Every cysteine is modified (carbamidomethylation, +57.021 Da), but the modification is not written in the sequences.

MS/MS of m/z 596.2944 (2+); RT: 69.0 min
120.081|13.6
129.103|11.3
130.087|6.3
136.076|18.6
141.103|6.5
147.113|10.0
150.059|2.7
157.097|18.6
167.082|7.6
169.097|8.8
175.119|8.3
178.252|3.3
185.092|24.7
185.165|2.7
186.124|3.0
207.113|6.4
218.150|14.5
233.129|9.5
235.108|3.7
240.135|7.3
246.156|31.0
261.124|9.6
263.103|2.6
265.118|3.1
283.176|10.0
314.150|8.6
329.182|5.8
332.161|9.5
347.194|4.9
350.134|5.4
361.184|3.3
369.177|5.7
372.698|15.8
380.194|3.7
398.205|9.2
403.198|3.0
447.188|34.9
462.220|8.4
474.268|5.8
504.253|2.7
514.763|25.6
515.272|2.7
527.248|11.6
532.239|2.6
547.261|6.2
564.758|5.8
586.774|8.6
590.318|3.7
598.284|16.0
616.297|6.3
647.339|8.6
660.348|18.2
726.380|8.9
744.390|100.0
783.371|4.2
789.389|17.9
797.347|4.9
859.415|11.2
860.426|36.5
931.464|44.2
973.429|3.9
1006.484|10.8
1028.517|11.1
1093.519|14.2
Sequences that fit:
#1 YPAAEWLDAR [0.99]
Monoisotopic mass: 1190.5720 Da
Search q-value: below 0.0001
Marked peaks: 175.12 -> y1; 246.16 -> y2; 361.18 -> y3; 474.27 -> y4; 660.35 -> y5; 789.39 -> y6; 860.43 -> y7; 931.46 -> y8; 1028.52 -> y9; 514.76 -> y9²⁺; 261.12 -> b2; 332.16 -> b3; 403.20 -> b4; 532.24 -> b5; 314.15 -> b3-H2O; 233.13 -> a2; 240.14 -> int(PAA); 369.18 -> int(PAAE); 136.08 -> imm. Y

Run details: The sample analysed here came from Moorella thermoacetica ATCC 39073. Recorded for this sample: strain: ATCC 39073. Proteins were subjected to digestion with trypsin. Fragmentation: HCD; instrument: Orbitrap Fusion Lumos.